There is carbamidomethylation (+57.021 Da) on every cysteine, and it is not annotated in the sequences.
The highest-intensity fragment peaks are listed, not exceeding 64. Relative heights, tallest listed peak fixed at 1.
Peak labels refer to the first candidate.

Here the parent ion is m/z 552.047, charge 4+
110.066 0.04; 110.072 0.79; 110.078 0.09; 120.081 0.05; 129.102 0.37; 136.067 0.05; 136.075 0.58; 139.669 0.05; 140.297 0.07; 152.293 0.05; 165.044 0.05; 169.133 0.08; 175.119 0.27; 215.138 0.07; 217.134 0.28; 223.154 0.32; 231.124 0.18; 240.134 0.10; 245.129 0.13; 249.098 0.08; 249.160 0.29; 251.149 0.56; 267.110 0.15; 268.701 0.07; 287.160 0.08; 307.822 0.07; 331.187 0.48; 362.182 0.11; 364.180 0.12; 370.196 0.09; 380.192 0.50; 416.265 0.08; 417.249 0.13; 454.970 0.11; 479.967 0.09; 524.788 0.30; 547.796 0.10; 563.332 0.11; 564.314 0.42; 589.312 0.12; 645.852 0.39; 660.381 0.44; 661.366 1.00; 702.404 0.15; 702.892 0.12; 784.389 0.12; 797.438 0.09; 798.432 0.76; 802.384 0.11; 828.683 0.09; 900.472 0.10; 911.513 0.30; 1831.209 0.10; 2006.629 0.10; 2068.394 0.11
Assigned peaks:
- 175.12: y1
- 417.25: y3
- 564.31: y4
- 661.37: y5
- 331.19: y5++
- 798.43: y6
- 911.51: y7
- 524.79: y8++
- 589.31: y9++
- 645.85: y10++
- 702.40: y11++
- 802.38: b6
- 240.13: b2-H2O
- 784.39: b6-H2O
- 547.80: parent-NH3++++
- 217.13: int(PF-CO)
- 223.15: int(HL-CO)
- 245.13: int(PF)
- 249.10: int(EH-H2O)
- 251.15: int(HL)
- 267.11: int(EH)
- 362.18: int(LEH-H2O)
- 380.19: int(LEH)
- 110.07: Imm-H
- 120.08: Imm-F
- 136.08: Imm-Y
Best match: EKHLMYLLEHLHPFLQ(+0.98)R (0.98)
Chemical formula: C103H157N27O25S
Intensity explained: 71%
Cleavages seen: 10 of 16
Protein match: Beta-1,4-galactosyltransferase 4 (B4GALT4, O60513)
Position in protein: 134-150
Taxon: Homo sapiens
Measured neutral mass: 2204.159 Da

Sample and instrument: Sample from Homo sapiens. The proteins underwent trypsin digestion. Fragment ions were generated by HCD.